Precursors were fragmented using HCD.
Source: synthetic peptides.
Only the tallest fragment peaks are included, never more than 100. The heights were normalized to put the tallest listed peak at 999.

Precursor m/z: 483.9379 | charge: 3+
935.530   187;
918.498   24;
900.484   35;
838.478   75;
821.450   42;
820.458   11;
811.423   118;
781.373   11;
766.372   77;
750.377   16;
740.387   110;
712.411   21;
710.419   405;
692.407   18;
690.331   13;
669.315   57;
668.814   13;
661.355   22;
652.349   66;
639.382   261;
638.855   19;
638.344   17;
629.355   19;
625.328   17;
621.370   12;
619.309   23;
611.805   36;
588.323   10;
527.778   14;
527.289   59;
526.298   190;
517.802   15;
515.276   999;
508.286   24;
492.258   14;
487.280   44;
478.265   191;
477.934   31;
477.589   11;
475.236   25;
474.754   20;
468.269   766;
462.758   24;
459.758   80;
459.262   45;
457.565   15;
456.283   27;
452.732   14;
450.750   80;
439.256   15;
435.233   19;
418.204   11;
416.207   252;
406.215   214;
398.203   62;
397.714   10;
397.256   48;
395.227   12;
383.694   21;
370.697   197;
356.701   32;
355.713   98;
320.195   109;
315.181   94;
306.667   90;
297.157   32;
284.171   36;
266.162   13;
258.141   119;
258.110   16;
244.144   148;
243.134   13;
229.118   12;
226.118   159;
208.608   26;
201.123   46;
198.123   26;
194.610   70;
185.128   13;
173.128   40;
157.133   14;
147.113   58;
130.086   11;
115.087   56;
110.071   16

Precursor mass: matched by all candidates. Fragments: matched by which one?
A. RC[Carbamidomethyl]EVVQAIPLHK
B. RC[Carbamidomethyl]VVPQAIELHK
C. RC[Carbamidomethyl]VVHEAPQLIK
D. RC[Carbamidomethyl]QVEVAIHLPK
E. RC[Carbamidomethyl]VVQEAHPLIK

B

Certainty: high
Fragment annotation: imm(H) at 110.071; y1-NH3 at 130.086; y1 at 147.113; internal-AI-CO at 157.133; internal-AI at 185.128; internal-PQ-CO at 198.123; b3++ at 208.608; internal-PQ at 226.118; internal-IE at 243.134; b4++ at 258.141; y2-H2O at 266.162; y2 at 284.171; internal-PQA at 297.157; b5++ at 306.667; y5++ at 320.195; y6++ at 355.713; b6++ at 370.697; y3 at 397.256; b7++ at 406.215; b3 at 416.207; y8-H2O++ at 459.262; y8-NH3++ at 459.758; b8++ at 462.758; y8++ at 468.269; prec-H2O+++ at 477.934; prec-NH3+++ at 478.265; a4 at 487.280; y4-H2O at 508.286; b4 at 515.276; y9++ at 517.802; y4 at 526.298; y5-H2O at 621.370; y11-H2O++ at 638.344; y5 at 639.382; b11++ at 652.349; y6-H2O at 692.407; y6 at 710.419; b6 at 740.387; b7 at 811.423; y7-NH3 at 821.450; y7 at 838.478; y8-NH3 at 918.498; y8 at 935.530